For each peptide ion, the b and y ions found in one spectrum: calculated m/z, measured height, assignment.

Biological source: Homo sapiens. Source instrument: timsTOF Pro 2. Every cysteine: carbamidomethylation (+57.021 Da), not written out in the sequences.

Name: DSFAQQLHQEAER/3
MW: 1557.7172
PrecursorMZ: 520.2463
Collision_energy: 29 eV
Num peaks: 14
350.135 34 b3
385.183 44 y6^2
421.172 28 b4
441.725 83 y7^2
504.241 28 y4
569.784 4 y9^2
605.302 100 y10^2
632.300 67 y5
677.289 22 b6
678.836 57 y11^2
769.359 79 y6
882.443 9 y7
1010.501 31 y8
1055.490 4 b9

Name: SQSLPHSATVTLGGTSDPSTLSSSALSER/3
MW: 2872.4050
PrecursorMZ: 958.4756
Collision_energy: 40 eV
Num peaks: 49
304.162 37 y2
391.194 46 y3
455.225 41 b9^2
504.278 15 y4
555.283 43 b11^2
575.315 28 y5
611.825 29 b12^2
617.817 82 y12^2
640.336 53 b13^2
650.326 39 b6
662.347 22 y6
668.846 27 b14^2
675.331 35 y13^2
718.847 24 y14^2
719.370 29 b15^2
749.379 100 y7
762.886 20 b16^2
797.881 37 y16^2
808.395 21 b8
820.400 31 b17^2
826.392 32 y17^2
836.411 60 y8
882.934 24 y18^2
909.442 26 b9
912.442 19 b19^2
933.458 16 y19^2
949.495 27 y9
962.966 18 b20^2
1008.511 42 b10
1019.508 38 b21^2
1050.543 17 y10
1063.024 36 b22^2
1069.035 3 y22^2
1106.540 22 b23^2
1109.559 17 b11
1137.575 11 y11
1150.056 37 b24^2
1185.575 15 b25^2
1222.643 35 b12
1234.627 9 y12
1242.117 21 b26^2
1279.664 8 b13
1336.686 12 b14
1349.654 14 y13
1436.686 11 y14
1524.765 18 b16
1594.755 6 y16
1639.792 29 b17
1651.777 4 y17

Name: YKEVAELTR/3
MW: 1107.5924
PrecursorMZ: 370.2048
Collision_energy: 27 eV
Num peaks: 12
259.650 35 y4^2
276.167 44 y2
292.166 47 b2
389.251 100 y3
421.208 26 b3
473.272 34 y8^2
518.293 55 y4
520.277 35 b4
589.330 55 y5
688.399 35 y6
720.356 28 b6
817.441 32 y7

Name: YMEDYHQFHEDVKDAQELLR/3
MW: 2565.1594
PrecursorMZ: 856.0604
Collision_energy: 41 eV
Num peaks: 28
401.287 68 y3
530.330 25 y4
536.311 46 y9^2
539.181 61 b4
593.825 36 y10^2
626.248 75 b9^2
658.388 23 y5
729.425 22 y6
748.283 24 b11^2
797.817 36 b12^2
800.410 49 y13^2
839.303 32 b6
844.452 39 y7
864.439 89 y14^2
919.378 45 b14^2
932.969 100 y15^2
967.361 36 b7
972.547 42 y8
1014.500 37 y16^2
1071.616 18 y9
1072.014 44 y17^2
1114.430 10 b8
1136.535 30 y18^2
1186.643 11 y10
1196.531 29 b19^2
1251.489 42 b9
1452.744 10 y12
1495.558 28 b11

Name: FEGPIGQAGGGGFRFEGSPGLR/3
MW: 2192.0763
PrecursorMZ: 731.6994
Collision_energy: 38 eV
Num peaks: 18
334.140 46 b3
358.190 5 y7^2
509.775 45 y9^2
583.309 7 y10^2
611.820 72 y11^2
732.871 57 y15^2
796.900 30 y16^2
800.394 26 b8
862.442 5 y8
881.953 27 y18^2
930.479 29 y19^2
953.448 35 b20^2
971.458 32 b11
1009.990 59 b21^2
1018.543 28 y9
1028.480 100 b12
1165.611 43 y10
1222.633 51 y11

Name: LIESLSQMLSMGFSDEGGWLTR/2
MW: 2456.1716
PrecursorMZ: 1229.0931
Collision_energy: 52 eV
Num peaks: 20
276.167 100 y2
389.251 58 y3
443.250 28 b4
556.334 32 b5
575.330 18 y4
632.352 27 y5
643.366 80 b6
689.373 39 y6
771.425 41 b7
818.416 39 y7
902.465 89 b8
933.442 22 y8
1015.549 28 b9
1020.474 42 y9
1102.581 32 b10
1167.543 35 y10
1224.564 40 y11
1233.622 26 b11
1355.605 5 y12
1442.637 31 y13

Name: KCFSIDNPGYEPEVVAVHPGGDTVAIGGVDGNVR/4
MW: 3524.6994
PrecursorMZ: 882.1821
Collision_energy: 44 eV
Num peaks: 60
274.187 4 y2
289.133 7 b2
330.177 20 y6^2
388.230 21 y3
433.197 20 b7^2
436.201 12 b3
443.741 15 y9^2
445.252 31 y4
479.259 18 y10^2
481.724 10 b8^2
510.234 17 b9^2
523.233 9 b4
560.279 100 y5
591.766 29 b10^2
636.317 12 b5
656.287 38 b11^2
659.347 40 y6
665.341 32 y14^2
704.814 7 b12^2
716.369 59 y7
742.379 16 y16^2
751.344 8 b6
773.390 85 y8
810.908 19 y17^2
818.869 16 b14^2
860.442 26 y18^2
865.387 47 b7
868.403 9 b15^2
886.474 14 y9
895.961 20 y19^2
903.922 12 b16^2
945.495 26 y20^2
957.511 33 y10
962.440 14 b8
995.029 19 y21^2
1019.461 29 b9
1021.986 7 b18^2
1056.580 10 y11
1059.551 14 y22^2
1108.077 56 y23^2
1157.627 9 y12
1172.598 24 y24^2
1182.525 18 b10
1185.047 8 b22^2
1235.571 21 b23^2
1254.130 11 y25^2
1272.654 14 y13
1282.641 15 y26^2
1285.105 18 b24^2
1311.567 15 b11
1320.624 17 b25^2
1329.676 8 y14
1331.167 11 y27^2
1377.166 18 b26^2
1386.697 11 y15
1405.676 12 b27^2
1434.187 7 b28^2
1483.721 6 b29^2
1483.750 3 y16
1620.809 4 y17